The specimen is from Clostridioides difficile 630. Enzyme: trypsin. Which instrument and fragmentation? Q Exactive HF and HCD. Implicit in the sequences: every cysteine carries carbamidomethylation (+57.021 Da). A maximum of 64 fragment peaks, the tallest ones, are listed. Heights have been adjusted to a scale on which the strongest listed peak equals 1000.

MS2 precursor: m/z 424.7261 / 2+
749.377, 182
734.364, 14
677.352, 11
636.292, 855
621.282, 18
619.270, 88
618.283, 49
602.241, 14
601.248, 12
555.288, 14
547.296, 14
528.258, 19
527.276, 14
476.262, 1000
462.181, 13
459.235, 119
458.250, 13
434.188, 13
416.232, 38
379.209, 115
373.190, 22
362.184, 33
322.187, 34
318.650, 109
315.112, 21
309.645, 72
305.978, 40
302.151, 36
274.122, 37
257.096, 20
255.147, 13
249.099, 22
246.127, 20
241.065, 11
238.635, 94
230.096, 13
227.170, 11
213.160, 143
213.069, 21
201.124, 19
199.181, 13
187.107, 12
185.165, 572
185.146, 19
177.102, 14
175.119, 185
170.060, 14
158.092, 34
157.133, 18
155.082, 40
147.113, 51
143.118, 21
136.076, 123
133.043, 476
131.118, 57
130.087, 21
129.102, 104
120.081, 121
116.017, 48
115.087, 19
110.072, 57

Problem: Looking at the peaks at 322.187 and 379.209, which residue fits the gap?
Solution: The match is glycine (G): gap 57.022, residue mass 57.021.

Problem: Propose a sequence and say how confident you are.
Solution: VLCPGFR (near certain, 99%)

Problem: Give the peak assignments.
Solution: 120.081 (immonium F), 133.043 (immonium C(cam)), 155.082 (int PG), 158.092 (y(1)-NH3), 175.119 (y(1)), 185.165 (a(2)), 213.160 (b(2)), 238.635 (y(4) 2+), 246.127 (int LC-CO), 274.122 (int LC), 302.151 (int PGF), 315.112 (int CPG), 318.650 (y(5) 2+), 322.187 (y(2)), 362.184 (y(3)-NH3), 373.190 (b(3)), 379.209 (y(3)), 458.250 (y(4)-H2O), 459.235 (y(4)-NH3), 462.181 (int CPGF), 476.262 (y(4)), 619.270 (y(5)-NH3), 636.292 (y(5)), 749.377 (y(6))

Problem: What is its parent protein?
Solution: Pyridoxal phosphate-dependent transferase (CD630_24240, Q182A9), residues 241 to 247.

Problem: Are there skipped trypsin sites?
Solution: It has none.

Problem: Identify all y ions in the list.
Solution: y1, y2, y3, y4, y5 and y6.